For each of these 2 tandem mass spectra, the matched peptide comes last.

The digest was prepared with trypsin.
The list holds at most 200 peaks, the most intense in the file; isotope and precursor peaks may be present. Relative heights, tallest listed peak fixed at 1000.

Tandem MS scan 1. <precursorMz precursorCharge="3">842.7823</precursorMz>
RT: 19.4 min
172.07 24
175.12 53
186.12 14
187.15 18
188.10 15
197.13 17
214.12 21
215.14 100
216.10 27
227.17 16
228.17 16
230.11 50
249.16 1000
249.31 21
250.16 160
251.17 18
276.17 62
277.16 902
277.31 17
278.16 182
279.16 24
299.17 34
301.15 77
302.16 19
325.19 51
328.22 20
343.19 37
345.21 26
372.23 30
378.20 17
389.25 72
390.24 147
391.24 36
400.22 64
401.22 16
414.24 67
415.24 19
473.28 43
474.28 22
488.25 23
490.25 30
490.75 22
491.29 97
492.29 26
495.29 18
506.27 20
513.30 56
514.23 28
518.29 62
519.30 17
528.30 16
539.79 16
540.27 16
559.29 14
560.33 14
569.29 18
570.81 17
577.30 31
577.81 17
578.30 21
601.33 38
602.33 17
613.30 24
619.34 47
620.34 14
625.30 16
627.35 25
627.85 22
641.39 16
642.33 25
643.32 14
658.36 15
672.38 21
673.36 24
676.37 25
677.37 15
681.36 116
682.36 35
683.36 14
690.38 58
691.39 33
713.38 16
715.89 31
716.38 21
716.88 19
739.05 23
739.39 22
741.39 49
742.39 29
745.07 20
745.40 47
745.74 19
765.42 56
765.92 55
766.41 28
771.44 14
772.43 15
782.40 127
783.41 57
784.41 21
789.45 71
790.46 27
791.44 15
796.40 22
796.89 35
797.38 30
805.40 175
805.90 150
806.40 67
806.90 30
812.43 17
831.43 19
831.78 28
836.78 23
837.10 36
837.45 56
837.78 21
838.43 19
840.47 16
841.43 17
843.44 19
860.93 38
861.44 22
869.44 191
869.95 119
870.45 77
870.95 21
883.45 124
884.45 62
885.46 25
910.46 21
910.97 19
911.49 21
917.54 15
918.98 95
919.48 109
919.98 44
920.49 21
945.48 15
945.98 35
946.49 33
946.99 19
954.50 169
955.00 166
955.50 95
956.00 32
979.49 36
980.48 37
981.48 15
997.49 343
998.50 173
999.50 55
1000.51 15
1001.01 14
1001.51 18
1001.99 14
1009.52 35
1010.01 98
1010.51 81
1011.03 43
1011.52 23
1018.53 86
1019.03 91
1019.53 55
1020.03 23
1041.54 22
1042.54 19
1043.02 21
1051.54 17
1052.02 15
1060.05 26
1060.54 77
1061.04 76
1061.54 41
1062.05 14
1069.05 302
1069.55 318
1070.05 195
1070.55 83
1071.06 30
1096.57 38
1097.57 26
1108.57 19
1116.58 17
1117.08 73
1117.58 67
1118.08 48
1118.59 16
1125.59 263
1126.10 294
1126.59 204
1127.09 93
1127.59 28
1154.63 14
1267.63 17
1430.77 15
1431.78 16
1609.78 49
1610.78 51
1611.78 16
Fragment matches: 172.07 -> internal GN, 175.12 -> y1, 187.15 -> internal IT-28, 188.10 -> internal NT-28, 197.13 -> internal IT-18, 214.12 -> internal NV, 215.14 -> internal IT, 216.10 -> internal NT, 230.11 -> internal TQ, 249.16 -> a2, 250.16 -> a2 iso1, 251.17 -> a2 iso2, 276.17 -> y2, 277.16 -> b2, 278.16 -> b2 iso1, 279.16 -> b2 iso2, 299.17 -> internal QAV, 301.15 -> internal TQA, 328.22 -> internal IIT, 372.23 -> b3-18, 389.25 -> y3, 390.24 -> b3, 391.24 -> b3 iso1, 400.22 -> internal TQAV, 401.22 -> internal TQAV iso1, 414.24 -> internal ITQA, 473.28 -> b4-18, 474.28 -> b4-18 iso1, 490.25 -> y8-18^2, 491.29 -> b4, 492.29 -> b4 iso1, 518.29 -> y4, 539.79 -> y9-18^2, 540.27 -> y9-17^2, 601.33 -> b5-18, 602.33 -> b5-17, 619.34 -> b5, 620.34 -> b5 iso1, 625.30 -> y11-18^2, 672.38 -> b6-18, 673.36 -> b6-17, 681.36 -> y5, 690.38 -> b6, 715.89 -> b14^2, 765.42 -> b15^2, 765.92 -> b15^2 iso1, 771.44 -> b7-18, 772.43 -> b7-17, 782.40 -> y6, 783.41 -> y6 iso1, 784.41 -> y6 iso2, 789.45 -> b7, 790.46 -> b7 iso1, 796.40 -> y15-18^2, 796.89 -> y15-17^2, 805.40 -> y15^2, 805.90 -> y15^2 iso1, 806.40 -> y15^2 iso2, 806.90 -> y15^2 iso3, 836.78 -> parent-18^3, 837.10 -> parent-18^3 iso1, 860.93 -> y16-17^2, 861.44 -> y16-17^2 iso1, 869.44 -> y16^2, 869.95 -> y16^2 iso1, 870.45 -> y16^2 iso2, 870.95 -> y16^2 iso3, 883.45 -> y7, 884.45 -> y7 iso1, 885.46 -> y7 iso2, 910.46 -> y17-17^2, 910.97 -> y17-17^2 iso1, 917.54 -> b8, 918.98 -> y17^2, 919.48 -> y17^2 iso1, 919.98 -> y17^2 iso2, 945.48 -> y18-18^2, 945.98 -> y18-17^2, 946.49 -> y18-17^2 iso1, 946.99 -> y18-17^2 iso2, 954.50 -> y18^2, 955.00 -> y18^2 iso1, 955.50 -> y18^2 iso2, 956.00 -> y18^2 iso3, 979.49 -> y8-18, 980.48 -> y8-17, 981.48 -> y8-17 iso1, 997.49 -> y8, 998.50 -> y8 iso1, 999.50 -> y8 iso2, 1000.51 -> y8 iso3, 1009.52 -> y19-18^2, 1010.01 -> y19-17^2, 1010.51 -> y19-17^2 iso1, 1018.53 -> y19^2, 1019.03 -> y19^2 iso1, 1019.53 -> y19^2 iso2, 1020.03 -> y19^2 iso3, 1060.05 -> y20-18^2, 1060.54 -> b20-18^2, 1061.04 -> b20-18^2 iso1, 1061.54 -> b20-18^2 iso2, 1069.05 -> y20^2, 1069.55 -> y20^2 iso1, 1070.05 -> y20^2 iso2, 1070.55 -> y20^2 iso3, 1096.57 -> y9, 1097.57 -> y9 iso1, 1116.58 -> y21-18^2, 1117.08 -> b21-18^2, 1117.58 -> b21-18^2 iso1, 1118.08 -> b21-18^2 iso2, 1118.59 -> b21-18^2 iso3, 1125.59 -> y21^2, 1126.10 -> y21^2 iso1, 1126.59 -> y21^2 iso2, 1127.09 -> y21^2 iso3, 1267.63 -> y11, 1430.77 -> b14, 1431.78 -> b14 iso1, 1609.78 -> y15, 1610.78 -> y15 iso1, 1611.78 -> y15 iso2
Peptide: YIITQAVKPSGTGNVNTTYELTR
Estimated confidence: almost certain, 99%
Alternatives: none
Order not fixed by the main ion series: Y1-I2, P9-T12, G13-N14

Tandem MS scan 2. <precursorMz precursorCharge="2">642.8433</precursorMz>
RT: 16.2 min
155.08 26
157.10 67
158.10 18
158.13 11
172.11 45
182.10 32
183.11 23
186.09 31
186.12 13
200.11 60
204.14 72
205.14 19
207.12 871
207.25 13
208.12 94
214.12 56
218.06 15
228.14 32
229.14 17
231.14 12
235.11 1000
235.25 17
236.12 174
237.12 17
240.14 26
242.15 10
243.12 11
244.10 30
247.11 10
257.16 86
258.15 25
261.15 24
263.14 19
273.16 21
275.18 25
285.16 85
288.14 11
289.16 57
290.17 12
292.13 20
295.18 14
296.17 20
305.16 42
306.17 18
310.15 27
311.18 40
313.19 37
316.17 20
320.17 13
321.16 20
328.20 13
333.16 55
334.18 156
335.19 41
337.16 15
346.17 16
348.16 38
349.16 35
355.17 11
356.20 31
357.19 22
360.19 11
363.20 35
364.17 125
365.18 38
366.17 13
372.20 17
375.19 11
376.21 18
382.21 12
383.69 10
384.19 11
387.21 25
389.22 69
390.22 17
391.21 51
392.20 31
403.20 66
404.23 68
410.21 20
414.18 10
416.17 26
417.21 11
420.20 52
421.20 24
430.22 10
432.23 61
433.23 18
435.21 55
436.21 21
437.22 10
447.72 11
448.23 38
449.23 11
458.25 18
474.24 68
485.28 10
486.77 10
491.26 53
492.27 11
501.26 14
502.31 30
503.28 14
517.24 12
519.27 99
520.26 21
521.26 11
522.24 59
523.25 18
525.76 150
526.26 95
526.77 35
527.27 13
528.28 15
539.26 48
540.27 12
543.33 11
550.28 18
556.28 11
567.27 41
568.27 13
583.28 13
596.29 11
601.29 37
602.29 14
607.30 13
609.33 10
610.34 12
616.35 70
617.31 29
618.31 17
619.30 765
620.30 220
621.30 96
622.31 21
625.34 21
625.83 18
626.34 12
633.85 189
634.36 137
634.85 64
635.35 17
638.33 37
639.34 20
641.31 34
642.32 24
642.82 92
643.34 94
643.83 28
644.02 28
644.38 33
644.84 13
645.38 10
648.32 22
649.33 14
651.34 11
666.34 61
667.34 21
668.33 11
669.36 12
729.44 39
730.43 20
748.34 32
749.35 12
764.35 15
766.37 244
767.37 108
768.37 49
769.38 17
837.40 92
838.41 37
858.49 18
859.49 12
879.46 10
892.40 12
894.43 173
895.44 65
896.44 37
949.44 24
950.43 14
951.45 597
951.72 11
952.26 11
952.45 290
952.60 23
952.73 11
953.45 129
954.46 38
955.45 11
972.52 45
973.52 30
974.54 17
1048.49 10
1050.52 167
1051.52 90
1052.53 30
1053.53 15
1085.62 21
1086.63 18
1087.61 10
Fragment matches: 172.11 -> a2, 182.10 -> b2-18, 200.11 -> b2, 258.15 -> y2-17, 275.18 -> y2, 296.17 -> b3-17, 313.19 -> b3, 372.20 -> y3-17, 389.22 -> y3, 390.22 -> y3 iso1, 410.21 -> b4-17, 485.28 -> y4-17, 486.77 -> y8^2, 502.31 -> y4, 539.26 -> b5-17, 540.27 -> b5-17 iso1, 556.28 -> b5, 616.35 -> y5, 633.85 -> parent-18^2, 634.36 -> parent-18^2 iso1, 729.44 -> y6, 858.49 -> y7, 859.49 -> y7 iso1, 972.52 -> y8, 973.52 -> y8 iso1, 1085.62 -> y9
Peptide: QAINELNINQK
Estimated confidence: highly likely, 90%
Alternatives: none
Order not fixed by the main ion series: Q1-A2, Q10-K11